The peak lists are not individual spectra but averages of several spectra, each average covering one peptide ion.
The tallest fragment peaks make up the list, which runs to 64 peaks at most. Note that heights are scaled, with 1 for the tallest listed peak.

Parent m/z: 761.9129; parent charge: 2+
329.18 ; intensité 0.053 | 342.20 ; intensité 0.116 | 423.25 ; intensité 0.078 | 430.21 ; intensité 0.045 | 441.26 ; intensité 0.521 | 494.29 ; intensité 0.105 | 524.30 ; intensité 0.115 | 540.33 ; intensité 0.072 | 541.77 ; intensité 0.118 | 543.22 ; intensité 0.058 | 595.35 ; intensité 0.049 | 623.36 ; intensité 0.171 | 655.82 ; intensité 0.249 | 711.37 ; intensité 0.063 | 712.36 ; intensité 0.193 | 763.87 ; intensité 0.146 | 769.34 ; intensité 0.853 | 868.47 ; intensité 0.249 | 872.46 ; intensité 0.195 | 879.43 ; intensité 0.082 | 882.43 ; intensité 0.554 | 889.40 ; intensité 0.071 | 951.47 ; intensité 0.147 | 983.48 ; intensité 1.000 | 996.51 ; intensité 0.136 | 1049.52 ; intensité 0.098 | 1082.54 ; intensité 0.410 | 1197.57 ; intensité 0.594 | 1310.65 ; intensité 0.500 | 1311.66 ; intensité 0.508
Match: VILDVTLC(+57.02)DALYK (99%)
Formula: C69H115N15O21S | Calculated mass: 1521.8113 Da | Stretches of unproven order: C8-D9, L11-K13
Interpreted peaks:
329.18 ; intensité 0.053 (unknown) | 342.20 ; intensité 0.116 (internal-ILD) | 423.25 ; intensité 0.078 (y3) | 430.21 ; intensité 0.045 (unknown) | 441.26 ; intensité 0.521 (b4) | 494.29 ; intensité 0.105 (y4) | 524.30 ; intensité 0.115 (unknown) | 540.33 ; intensité 0.072 (b5) | 541.77 ; intensité 0.118 (y9(2+)) | 543.22 ; intensité 0.058 (unknown) | 595.35 ; intensité 0.049 (unknown) | 623.36 ; intensité 0.171 (b6-H2O) | 655.82 ; intensité 0.249 (y11(2+)) | 711.37 ; intensité 0.063 (unknown) | 712.36 ; intensité 0.193 (y12(2+)) | 763.87 ; intensité 0.146 (unknown) | 769.34 ; intensité 0.853 (y6) | 868.47 ; intensité 0.249 (unknown) | 872.46 ; intensité 0.195 (unknown) | 879.43 ; intensité 0.082 (unknown) | 882.43 ; intensité 0.554 (y7) | 889.40 ; intensité 0.071 (unknown) | 951.47 ; intensité 0.147 (unknown) | 983.48 ; intensité 1.000 (y8) | 996.51 ; intensité 0.136 (unknown) | 1049.52 ; intensité 0.098 (unknown) | 1082.54 ; intensité 0.410 (y9) | 1197.57 ; intensité 0.594 (y10) | 1310.65 ; intensité 0.500 (y11) | 1311.66 ; intensité 0.508 (y11 M+1)

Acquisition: Source organism: Zea mays. Fragmentation: CID.